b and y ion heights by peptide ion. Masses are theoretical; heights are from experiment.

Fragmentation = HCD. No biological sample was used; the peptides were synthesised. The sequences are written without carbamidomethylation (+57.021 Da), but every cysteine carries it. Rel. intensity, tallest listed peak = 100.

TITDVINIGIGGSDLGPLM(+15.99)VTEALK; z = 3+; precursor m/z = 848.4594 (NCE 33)
147.113 ... 43 "y1+" | 215.139 ... 68 "b2+" | 260.197 ... 15 "y2+" | 281.166 ... 5 "y5++" | 316.187 ... 6 "b3+" | 331.234 ... 15 "y3+"
431.214 ... 32 "b4+" | 460.277 ... 10 "y4+" | 509.286 ... 45 "y9++" | 530.282 ... 24 "b5+" | 537.797 ... 18 "y10++" | 561.324 ... 25 "y5+"
643.366 ... 7 "b6+" | 660.393 ... 37 "y6+" | 757.409 ... 17 "b7+" | 807.428 ... 43 "y7+" | 870.493 ... 21 "b8+" | 920.512 ... 24 "y8+"
927.515 ... 17 "b9+" | 1017.565 ... 77 "y9+" | 1074.586 ... 100 "y10+" | 1187.670 ... 19 "y11+" | 1302.697 ... 14 "y12+" | 1389.729 ... 7 "y13+"
1503.772 ... 23 "y15+"

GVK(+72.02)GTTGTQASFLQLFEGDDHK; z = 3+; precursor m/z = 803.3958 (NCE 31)
147.113 ... 51 "y1+" | 157.097 ... 42 "b2+" | 258.145 ... 22 "b5++" | 284.172 ... 25 "y2+" | 357.213 ... 100 "b3+" | 414.235 ... 14 "b4+"
515.282 ... 20 "b5+" | 571.247 ... 8 "y5+" | 700.290 ... 16 "y6+" | 781.415 ... 10 "b15++" | 847.358 ... 40 "y7+" | 868.418 ... 12 "y15++"
960.442 ... 49 "y8+" | 997.976 ... 12 "y18++" | 1026.487 ... 4 "y19++" | 1060.527 ... 3 "b11+" | 1088.501 ... 24 "y9+" | 1126.545 ... 33 "y20++"
1201.585 ... 14 "y10+" | 1348.653 ... 24 "y11+" | 1435.685 ... 18 "y12+" | 1506.722 ... 6 "y13+"

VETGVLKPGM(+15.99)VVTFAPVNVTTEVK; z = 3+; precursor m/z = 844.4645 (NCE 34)
147.113 ... 5 "y1+" | 229.118 ... 48 "b2+" | 246.181 ... 10 "y2+" | 330.166 ... 9 "b3+" | 387.187 ... 9 "b4+" | 476.271 ... 10 "y4+"
486.256 ... 15 "b5+" | 493.779 ... 17 "y9++" | 514.776 ... 3 "b10++" | 564.310 ... 3 "b11++" | 577.319 ... 19 "y5+" | 599.340 ... 9 "b6+"
664.368 ... 2 "b13++" | 676.388 ... 6 "y6+" | 727.435 ... 5 "b7+" | 790.430 ... 23 "y7+" | 871.482 ... 1 "b17++" | 889.499 ... 10 "y8+"
967.027 ... 2 "y18++" | 986.552 ... 100 "y9+" | 1023.569 ... 2 "y19++" | 1028.544 ... 8 "b10+" | 1057.589 ... 31 "y10+" | 1101.614 ... 2 "y21++"
1127.613 ... 12 "b11+" | 1152.138 ... 4 "y22++" | 1204.657 ... 24 "y11+" | 1216.659 ... 1 "y23++" | 1226.681 ... 4 "b12+" | 1305.705 ... 28 "y12+"
1327.729 ... 3 "b13+" | 1404.773 ... 5 "y13+" | 1503.842 ... 1 "y14+" | 1545.834 ... 2 "b15+" | 1741.956 ... 5 "b17+" | 1804.951 ... 3 "y17+"

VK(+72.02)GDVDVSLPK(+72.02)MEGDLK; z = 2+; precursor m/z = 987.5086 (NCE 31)
147.113 ... 18 "y1+" | 260.197 ... 16 "y2+" | 300.192 ... 43 "b2+" | 357.213 ... 32 "b3+" | 432.245 ... 13 "y4+" | 472.240 ... 45 "b4+"
495.252 ... 1 "y8++" | 561.288 ... 17 "y5+" | 571.309 ... 3 "b5+" | 595.310 ... 3 "y10++" | 686.336 ... 23 "b6+" | 692.328 ... 7 "y6+"
707.368 ... 4 "b12++" | 785.404 ... 10 "b7+" | 857.914 ... 5 "b15++" | 892.444 ... 8 "y7+" | 989.497 ... 100 "y8+" | 1102.581 ... 19 "y9+"
1189.613 ... 32 "y10+" | 1288.682 ... 8 "y11+" | 1403.709 ... 6 "y12+" | 1502.777 ... 1 "y13+" | 1617.804 ... 1 "y14+" | 1674.825 ... 29 "y15+"

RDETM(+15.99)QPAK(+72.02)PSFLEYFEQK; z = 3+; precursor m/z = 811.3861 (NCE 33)
147.113 ... 12 "y1+" | 275.171 ... 10 "y2+" | 325.134 ... 3 "b5++" | 389.163 ... 15 "b6++" | 401.178 ... 4 "b3+" | 404.214 ... 7 "y3+"
473.208 ... 4 "b8++" | 502.226 ... 7 "b4+" | 551.282 ... 16 "y4+" | 552.274 ... 5 "y8++" | 573.266 ... 11 "b9++" | 644.316 ... 4 "y10++"
649.261 ... 19 "b5+" | 714.346 ... 30 "y5+" | 777.320 ... 58 "b6+" | 843.388 ... 22 "y6+" | 945.409 ... 53 "b8+" | 956.472 ... 21 "y7+"
1103.541 ... 14 "y8+" | 1145.526 ... 38 "b9+" | 1190.573 ... 16 "y9+" | 1287.626 ... 100 "y10+" | 1487.742 ... 7 "y11+"

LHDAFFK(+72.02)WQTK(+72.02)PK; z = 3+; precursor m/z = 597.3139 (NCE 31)
147.113 ... 78 "y1+" | 219.111 ... 6 "b4++" | 244.166 ... 99 "y2+" | 251.150 ... 32 "b2+" | 366.177 ... 35 "b3+" | 366.179 ... 35 "b6++"
430.237 ... 23 "y6++" | 437.214 ... 27 "b4+" | 444.282 ... 36 "y3+" | 545.329 ... 58 "y4+" | 584.283 ... 45 "b5+" | 673.388 ... 50 "y5+"
677.364 ... 90 "y9++" | 731.351 ... 54 "b6+" | 822.414 ... 2 "b12++" | 859.467 ... 100 "y6+" | 931.467 ... 37 "b7+" | 1059.583 ... 15 "y7+"